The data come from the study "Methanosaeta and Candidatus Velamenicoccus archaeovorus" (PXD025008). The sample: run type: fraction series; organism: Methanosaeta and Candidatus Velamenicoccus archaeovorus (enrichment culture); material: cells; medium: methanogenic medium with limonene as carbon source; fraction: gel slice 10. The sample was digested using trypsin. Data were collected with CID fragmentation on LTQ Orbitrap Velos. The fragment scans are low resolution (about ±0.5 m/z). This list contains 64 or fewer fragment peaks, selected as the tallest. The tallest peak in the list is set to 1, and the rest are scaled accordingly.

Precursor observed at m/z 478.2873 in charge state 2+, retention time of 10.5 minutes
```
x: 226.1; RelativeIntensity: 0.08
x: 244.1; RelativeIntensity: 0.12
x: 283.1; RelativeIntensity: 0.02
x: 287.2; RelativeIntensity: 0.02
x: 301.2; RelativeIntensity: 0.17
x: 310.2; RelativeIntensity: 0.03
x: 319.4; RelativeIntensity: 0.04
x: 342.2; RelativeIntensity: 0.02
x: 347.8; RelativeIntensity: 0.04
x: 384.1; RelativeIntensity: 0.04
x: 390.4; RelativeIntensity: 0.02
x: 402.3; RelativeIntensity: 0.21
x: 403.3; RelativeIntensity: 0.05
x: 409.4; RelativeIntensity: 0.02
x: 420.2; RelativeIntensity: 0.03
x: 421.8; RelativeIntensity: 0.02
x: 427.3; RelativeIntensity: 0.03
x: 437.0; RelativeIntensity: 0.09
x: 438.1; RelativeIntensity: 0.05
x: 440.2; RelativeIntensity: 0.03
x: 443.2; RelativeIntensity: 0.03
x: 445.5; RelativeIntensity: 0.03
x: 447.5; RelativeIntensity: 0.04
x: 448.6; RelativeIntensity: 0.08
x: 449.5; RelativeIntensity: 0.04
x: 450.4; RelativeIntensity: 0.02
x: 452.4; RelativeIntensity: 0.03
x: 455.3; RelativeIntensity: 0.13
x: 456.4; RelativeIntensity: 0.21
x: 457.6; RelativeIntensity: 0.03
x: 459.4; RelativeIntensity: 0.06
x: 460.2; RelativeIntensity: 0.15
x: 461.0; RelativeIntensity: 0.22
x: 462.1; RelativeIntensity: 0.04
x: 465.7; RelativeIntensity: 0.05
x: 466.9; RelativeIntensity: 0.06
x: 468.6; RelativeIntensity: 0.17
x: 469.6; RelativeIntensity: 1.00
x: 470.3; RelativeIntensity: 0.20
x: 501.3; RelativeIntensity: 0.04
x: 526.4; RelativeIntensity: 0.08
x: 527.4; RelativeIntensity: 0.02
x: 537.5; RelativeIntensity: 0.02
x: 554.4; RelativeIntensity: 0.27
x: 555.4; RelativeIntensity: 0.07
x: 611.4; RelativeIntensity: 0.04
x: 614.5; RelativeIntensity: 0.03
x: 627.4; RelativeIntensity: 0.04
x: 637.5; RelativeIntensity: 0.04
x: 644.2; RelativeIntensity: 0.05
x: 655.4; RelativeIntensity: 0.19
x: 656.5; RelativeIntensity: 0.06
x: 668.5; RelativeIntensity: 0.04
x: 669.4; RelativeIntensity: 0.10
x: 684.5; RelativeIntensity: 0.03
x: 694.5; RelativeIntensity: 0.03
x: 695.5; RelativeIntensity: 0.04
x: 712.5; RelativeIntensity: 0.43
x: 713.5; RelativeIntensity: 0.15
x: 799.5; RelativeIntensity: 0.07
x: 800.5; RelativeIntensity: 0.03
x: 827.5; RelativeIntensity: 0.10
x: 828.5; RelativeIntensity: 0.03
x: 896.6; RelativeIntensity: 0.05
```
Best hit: RGQLVTGPK [99%]
Mods: none
Error: -1.1 ppm
Intensity explained: 58%
Bond coverage: 6 of 8
Observed mass: 954.560 Da
Explained peaks: 244.1 -> y2 | 301.2 -> y3 | 402.3 -> y4 | 501.3 -> y5 | 799.5 -> y8 | 342.2 -> b3 | 455.3 -> b4 | 554.4 -> b5 | 655.4 -> b6 | 712.5 -> b7 | 226.1 -> y2-H2O | 637.5 -> b6-H2O | 694.5 -> b7-H2O | 695.5 -> b7-NH3 | 427.3 -> a4 | 526.4 -> a5 | 627.4 -> a6 | 684.5 -> a7 | 469.6 -> precursor-H2O++ | 403.3 -> y4 isotope | 555.4 -> b5 isotope | 656.5 -> b6 isotope | 713.5 -> b7 isotope | 800.5 -> y8 isotope